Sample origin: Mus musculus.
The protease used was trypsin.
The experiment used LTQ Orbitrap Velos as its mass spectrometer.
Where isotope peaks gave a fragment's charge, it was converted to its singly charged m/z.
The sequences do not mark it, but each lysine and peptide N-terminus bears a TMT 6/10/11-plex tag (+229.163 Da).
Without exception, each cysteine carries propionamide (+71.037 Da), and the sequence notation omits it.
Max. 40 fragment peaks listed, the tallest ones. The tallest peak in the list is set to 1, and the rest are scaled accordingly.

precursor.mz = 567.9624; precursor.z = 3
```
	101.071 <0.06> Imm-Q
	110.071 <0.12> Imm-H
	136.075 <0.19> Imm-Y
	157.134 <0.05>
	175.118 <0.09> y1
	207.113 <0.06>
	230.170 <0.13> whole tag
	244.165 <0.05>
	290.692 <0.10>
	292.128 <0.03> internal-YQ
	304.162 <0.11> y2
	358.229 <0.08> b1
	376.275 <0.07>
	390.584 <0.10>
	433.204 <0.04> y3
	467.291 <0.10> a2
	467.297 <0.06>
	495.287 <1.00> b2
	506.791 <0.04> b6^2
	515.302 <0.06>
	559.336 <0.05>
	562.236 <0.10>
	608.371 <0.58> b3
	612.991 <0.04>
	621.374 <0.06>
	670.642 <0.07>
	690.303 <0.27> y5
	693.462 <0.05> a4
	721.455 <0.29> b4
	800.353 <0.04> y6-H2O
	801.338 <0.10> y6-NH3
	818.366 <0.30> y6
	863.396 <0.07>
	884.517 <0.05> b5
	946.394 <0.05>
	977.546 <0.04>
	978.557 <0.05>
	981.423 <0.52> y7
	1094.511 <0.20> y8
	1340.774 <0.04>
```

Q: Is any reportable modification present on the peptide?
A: No.

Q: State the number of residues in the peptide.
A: Length: 11 residues.

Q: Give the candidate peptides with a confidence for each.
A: QHLLYQQEEER
Assignment confidence: 99%

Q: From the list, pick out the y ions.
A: y1, y2, y3, y5, y6, y7 and y8.